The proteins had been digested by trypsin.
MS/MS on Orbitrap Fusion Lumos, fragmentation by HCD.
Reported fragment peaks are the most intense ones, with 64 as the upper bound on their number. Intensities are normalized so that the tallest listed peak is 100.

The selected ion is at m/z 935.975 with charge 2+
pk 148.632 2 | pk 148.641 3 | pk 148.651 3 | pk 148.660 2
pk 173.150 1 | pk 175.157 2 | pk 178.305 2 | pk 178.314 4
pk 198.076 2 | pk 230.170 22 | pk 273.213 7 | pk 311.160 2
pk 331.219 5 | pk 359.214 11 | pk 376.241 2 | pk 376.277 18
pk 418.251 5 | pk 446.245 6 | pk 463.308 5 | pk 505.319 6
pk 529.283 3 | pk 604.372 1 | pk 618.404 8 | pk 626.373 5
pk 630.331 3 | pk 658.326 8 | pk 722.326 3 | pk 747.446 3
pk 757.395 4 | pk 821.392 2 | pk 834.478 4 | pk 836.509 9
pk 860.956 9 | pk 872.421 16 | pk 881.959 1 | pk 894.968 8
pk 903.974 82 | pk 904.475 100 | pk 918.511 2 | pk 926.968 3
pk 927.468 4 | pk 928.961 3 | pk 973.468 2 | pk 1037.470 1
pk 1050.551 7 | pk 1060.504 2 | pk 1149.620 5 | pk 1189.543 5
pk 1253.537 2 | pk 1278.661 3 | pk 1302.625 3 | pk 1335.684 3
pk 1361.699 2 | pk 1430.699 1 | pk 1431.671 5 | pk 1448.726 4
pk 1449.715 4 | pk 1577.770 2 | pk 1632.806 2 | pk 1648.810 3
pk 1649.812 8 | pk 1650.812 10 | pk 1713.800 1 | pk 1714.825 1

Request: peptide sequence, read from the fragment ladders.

The precursor ion (m/z 935.975, charge 2+) has a neutral mass of 1869.935 Da.

Stepping through the y ions from the C-terminus, beginning from water plus a proton (19.018):
y1 376.277: +357.259 = K(+229.16)
y2 505.319: +129.042 = E
y3 618.404: +113.085 = L/I
y4 747.446: +129.042 = E
y5 834.478: +87.032 = S
y7 1050.551: +216.073 = perhaps D + T, or E + S (order unknown)
y8 1149.620: +99.069 = V
y9 1278.661: +129.041 = E
From the last y ion up to MH+: 592.28 = a stretch that the mass alone does not identify

For the b series, read from the N-terminus and start from a proton (1.007):
b1 359.214: +358.207 = E with the terminal +229.16
b2 446.245: +87.031 = S
b4 722.326: +276.081 = perhaps E + M(+15.99) (order unknown)
b5 821.392: +99.066 = V
b7 1037.470: +216.078 = perhaps D + T, or E + S (order unknown)
b9 1253.537: +216.067 = perhaps D + T, or E + S (order unknown)
The gap from the last b ion to the whole peptide (MH+, less water) is 599.40, which corresponds to a stretch that the mass alone does not identify

The complement of y 1278.661 lies 147.04 from b 446.245: M(+15.99)

That gives (tmt)-ESM(ox)EV<gap 216.078>SELEK(tmt); these steps do not settle the rest. Each L may be isoleucine.

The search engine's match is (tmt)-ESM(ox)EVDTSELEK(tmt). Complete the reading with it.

DT weighs 216.075, for the gap of 216.078.
Total: 1869.928 Da calculated, 1869.935 Da from the precursor.

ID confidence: almost certain
Marked peaks:
230.170  tag ion
331.219  a1
359.214  b1
376.277  y1
418.251  a2
446.245  b2
505.319  y2
529.283  b3-CH4SO
618.404  y3
658.326  b4-CH4SO
722.326  b4
747.446  y4
757.395  b5-CH4SO
821.392  b5
834.478  y5
872.421  b6-CH4SO
903.974  prec-CH4SO++
904.475  prec-CH4SO++ 13C
926.968  prec-H2O++
927.468  prec-NH3++
973.468  b7-CH4SO
1037.470  b7
1050.551  y7
1060.504  b8-CH4SO
1149.620  y8
1189.543  b9-CH4SO
1253.537  b9
1278.661  y9
1302.625  b10-CH4SO
1361.699  y10-CH4SO
1431.671  b11-CH4SO
1448.726  y11-CH4SO